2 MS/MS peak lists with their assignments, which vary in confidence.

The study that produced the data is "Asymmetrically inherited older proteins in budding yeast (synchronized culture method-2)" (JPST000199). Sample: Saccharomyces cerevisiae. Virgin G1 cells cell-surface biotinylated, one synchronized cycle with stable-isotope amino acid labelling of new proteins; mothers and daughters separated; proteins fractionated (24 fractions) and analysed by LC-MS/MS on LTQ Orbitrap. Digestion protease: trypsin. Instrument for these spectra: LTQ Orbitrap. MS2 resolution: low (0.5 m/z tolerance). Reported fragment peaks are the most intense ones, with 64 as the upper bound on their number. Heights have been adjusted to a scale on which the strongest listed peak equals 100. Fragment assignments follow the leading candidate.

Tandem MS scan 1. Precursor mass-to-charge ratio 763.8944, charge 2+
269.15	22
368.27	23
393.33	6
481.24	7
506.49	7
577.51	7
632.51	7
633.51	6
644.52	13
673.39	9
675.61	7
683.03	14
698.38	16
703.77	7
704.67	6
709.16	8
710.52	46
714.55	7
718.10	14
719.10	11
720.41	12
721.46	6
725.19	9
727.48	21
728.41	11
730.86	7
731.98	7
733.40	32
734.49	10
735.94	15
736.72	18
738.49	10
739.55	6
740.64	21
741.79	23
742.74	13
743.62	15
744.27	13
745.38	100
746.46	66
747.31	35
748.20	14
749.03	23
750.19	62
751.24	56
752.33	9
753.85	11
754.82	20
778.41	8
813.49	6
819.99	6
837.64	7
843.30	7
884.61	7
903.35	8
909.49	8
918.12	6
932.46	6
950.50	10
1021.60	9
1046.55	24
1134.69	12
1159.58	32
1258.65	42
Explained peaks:
y3 +MDK 393.33
y10 1046.55
y11 +L 1159.58
y12 +V 1258.65
y13 2+ +H 698.38
b2 +MH 269.15
b3 +V 368.27
b4 +L 481.24
b9 950.50
b10 +A 1021.60
b11 +L 1134.69
y6-NH3 673.39
p-H2O 2+ 754.82
Ranking:
* MHVLNNGALALMDK (99%)
Elemental formula: C65H111N19O19S2; Theoretical neutral mass: 1525.7745 Da; Backbone bonds with an ion: 7 of 13; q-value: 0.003

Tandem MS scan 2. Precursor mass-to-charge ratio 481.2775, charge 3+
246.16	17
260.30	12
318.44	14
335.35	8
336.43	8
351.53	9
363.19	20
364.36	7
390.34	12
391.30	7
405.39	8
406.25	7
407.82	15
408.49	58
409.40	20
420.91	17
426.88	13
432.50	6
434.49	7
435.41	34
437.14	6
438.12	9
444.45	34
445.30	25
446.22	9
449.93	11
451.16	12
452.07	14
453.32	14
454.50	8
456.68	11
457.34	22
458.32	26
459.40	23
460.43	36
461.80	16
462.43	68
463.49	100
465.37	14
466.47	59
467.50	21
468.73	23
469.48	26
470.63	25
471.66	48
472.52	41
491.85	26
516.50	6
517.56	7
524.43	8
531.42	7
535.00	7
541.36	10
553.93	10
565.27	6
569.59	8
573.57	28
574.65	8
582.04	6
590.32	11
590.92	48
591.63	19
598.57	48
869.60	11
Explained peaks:
y2 +VK 246.16
y4 +VD 460.43
y8 2+ 420.91
y11 2+ +RPS 590.92
b8 869.60
b8 2+ 435.41
b9 2+ +L 491.85
b10 2+ +V 541.36
b11 2+ +D 598.57
y11-H2O 2+ 582.04
Ranking:
* NFRPSPGLLVDVK (45%)